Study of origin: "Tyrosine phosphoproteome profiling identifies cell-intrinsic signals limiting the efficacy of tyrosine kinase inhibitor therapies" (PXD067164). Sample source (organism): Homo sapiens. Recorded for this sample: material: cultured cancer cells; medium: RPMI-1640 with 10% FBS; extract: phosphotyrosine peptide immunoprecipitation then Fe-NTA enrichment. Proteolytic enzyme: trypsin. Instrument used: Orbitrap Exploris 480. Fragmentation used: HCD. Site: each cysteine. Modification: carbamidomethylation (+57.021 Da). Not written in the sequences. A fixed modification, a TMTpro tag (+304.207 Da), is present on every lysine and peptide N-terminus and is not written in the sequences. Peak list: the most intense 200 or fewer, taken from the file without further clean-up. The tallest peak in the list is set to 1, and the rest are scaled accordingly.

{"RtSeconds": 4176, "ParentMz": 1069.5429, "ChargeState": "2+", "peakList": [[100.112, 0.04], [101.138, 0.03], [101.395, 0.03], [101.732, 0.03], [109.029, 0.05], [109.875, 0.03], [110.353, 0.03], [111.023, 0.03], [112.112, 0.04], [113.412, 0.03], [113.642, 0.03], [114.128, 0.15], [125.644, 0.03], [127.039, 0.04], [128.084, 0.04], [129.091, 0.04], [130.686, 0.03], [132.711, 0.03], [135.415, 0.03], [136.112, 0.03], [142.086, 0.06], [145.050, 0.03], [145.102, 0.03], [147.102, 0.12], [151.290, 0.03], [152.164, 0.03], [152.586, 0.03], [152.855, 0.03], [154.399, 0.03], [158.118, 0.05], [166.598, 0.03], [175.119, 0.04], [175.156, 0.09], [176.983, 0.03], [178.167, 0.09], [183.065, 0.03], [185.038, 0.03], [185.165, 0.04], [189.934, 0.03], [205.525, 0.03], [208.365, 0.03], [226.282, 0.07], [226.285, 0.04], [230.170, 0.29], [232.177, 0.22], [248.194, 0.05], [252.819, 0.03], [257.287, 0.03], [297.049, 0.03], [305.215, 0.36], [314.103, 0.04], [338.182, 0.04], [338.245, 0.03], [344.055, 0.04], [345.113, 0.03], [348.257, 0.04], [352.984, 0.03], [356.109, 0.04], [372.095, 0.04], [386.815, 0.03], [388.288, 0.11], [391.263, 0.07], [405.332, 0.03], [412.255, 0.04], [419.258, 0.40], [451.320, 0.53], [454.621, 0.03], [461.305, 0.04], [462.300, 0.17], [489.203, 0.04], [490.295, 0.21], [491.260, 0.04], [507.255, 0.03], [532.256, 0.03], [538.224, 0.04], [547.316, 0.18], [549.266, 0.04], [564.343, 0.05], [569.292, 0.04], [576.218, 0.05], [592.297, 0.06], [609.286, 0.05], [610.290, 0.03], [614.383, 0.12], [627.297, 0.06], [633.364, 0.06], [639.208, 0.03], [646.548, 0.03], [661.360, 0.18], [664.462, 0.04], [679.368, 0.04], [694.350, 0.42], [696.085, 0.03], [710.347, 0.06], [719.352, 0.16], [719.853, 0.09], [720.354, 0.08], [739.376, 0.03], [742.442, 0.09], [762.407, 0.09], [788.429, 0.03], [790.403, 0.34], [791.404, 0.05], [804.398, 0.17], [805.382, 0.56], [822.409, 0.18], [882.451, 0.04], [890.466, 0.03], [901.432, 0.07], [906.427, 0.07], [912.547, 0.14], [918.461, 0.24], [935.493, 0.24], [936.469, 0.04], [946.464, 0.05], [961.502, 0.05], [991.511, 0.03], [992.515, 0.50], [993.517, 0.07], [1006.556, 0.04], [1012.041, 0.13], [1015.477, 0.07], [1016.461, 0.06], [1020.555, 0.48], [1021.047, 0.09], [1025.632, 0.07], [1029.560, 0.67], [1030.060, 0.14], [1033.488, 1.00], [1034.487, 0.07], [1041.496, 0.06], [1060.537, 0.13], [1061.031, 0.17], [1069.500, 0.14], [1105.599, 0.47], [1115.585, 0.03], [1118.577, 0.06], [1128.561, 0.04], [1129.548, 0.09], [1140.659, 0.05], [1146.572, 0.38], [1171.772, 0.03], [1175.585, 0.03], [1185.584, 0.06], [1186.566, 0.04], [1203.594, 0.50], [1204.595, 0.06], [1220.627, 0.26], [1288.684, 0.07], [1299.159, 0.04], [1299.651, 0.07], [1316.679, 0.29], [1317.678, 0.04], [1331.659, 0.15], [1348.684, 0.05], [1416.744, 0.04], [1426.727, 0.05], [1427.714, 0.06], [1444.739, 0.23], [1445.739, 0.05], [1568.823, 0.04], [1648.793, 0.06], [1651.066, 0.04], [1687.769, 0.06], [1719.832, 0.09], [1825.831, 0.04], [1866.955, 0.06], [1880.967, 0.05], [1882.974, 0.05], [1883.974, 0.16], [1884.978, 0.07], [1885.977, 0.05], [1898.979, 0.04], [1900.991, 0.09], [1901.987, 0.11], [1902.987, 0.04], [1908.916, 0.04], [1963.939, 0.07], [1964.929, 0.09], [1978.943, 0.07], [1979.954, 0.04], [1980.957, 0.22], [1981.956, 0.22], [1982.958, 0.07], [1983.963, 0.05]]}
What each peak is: y(1) +K = 451.320, y(2) +Y(+79.97) = 694.350, y(3) +Q = 822.409, y(4) +I = 935.493, y(5) +G = 992.515, y(6) +L = 1105.599, y(7) +D = 1220.627, y(8) +Q = 1348.684, y(11) +GNE = 1648.793, y(12) +A = 1719.832, b(1) +N = 419.258, b(2) +A = 490.295, b(3) +G = 547.316, b(4) +N = 661.360, b(5) +E = 790.403, b(6) +Q = 918.461, b(7) +D = 1033.488, b(8) +L = 1146.572, b(9) +G = 1203.594, b(10) +I = 1316.679, b(11) +Q = 1444.739, b(12) +Y(+79.97) = 1687.769, y(3)-H2O = 804.398, y(3)-NH3 = 805.382, y(8)-NH3 = 1331.659, b(6)-NH3 = 901.432, b(7)-H2O = 1015.477, b(7)-NH3 = 1016.461, b(8)-H2O = 1128.561, b(8)-NH3 = 1129.548, b(9)-H2O = 1185.584, b(9)-NH3 = 1186.566, b(10)-NH3 = 1299.651, b(11)-H2O = 1426.727, b(11)-NH3 = 1427.714, a(1) = 391.263, a(2) = 462.300, a(4) = 633.364, a(5) = 762.407, a(6) = 890.466, a(8) = 1118.577, a(10) = 1288.684, a(11) = 1416.744, prec-H3PO4^2+ = 1020.555, prec-H2O^2+ = 1060.537, int. QY(+79.97) = 372.095, int. LGIQ = 412.255, tag ion = 305.215, b(5) isotope = 791.404, y(5) isotope = 993.517, b(7) isotope = 1034.487, prec-H2O^2+ isotope = 1061.031, b(9) isotope = 1204.595, b(10) isotope = 1317.678, b(11) isotope = 1445.739
Suggested sequence: NAGNEQDLGIQY(+79.97)K (confidence 99%)
Elemental formula: C77[13C]14H147N20[15N]4O32P; Precursor mass error: +0.5 ppm; Intensity explained: 56%; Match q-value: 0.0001; From protein: Catenin alpha-1 (CTNNA1, P35221); Location: 166-178; Observed mass: 2137.071 Da